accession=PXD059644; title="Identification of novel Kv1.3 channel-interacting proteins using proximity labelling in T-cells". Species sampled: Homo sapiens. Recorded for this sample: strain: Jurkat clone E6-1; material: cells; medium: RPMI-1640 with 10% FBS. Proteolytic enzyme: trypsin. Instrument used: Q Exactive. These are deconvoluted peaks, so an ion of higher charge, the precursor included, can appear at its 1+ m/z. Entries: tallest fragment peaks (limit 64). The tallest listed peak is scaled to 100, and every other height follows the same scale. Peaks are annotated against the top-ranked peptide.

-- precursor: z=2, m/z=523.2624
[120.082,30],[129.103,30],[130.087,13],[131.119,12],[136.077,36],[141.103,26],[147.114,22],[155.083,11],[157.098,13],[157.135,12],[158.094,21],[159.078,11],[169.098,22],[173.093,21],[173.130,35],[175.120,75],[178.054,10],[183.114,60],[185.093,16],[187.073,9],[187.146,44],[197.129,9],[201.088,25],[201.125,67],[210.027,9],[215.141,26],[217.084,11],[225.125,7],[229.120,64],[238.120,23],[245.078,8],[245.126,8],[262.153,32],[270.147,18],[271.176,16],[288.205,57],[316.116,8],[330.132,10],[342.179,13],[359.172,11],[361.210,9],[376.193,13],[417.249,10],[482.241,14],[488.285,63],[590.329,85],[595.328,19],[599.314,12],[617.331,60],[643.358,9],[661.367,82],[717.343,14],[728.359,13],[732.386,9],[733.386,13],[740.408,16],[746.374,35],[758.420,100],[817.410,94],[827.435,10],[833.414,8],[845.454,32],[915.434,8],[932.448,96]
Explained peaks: 932.448 [y8], 817.410 [y7], 175.120 [y1], 201.125 [a2], 229.120 [b2], 488.285 [y4], 617.331 [y5], 288.205 [y2], 746.374 [y6], 158.094 [y1-NH3], 271.176 [y2-NH3], 728.359 [y6-H2O], 599.314 [y5-H2O], 417.249 [y3], 330.132 [int(AEE)], 316.116 [int(DAE)]
Proposed sequence: LDAEEAEIR - very high
Elemental formula: C43H72N12O18
Calculated mass: 1044.5088 Da
Explained intensity: 40%
Cleavages seen: 8 of 8
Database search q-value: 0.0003
Protein match: Centrosome-associated protein 350 (CEP350, Q5VT06)
Residues: 1882-1890
Protein's organism: Homo sapiens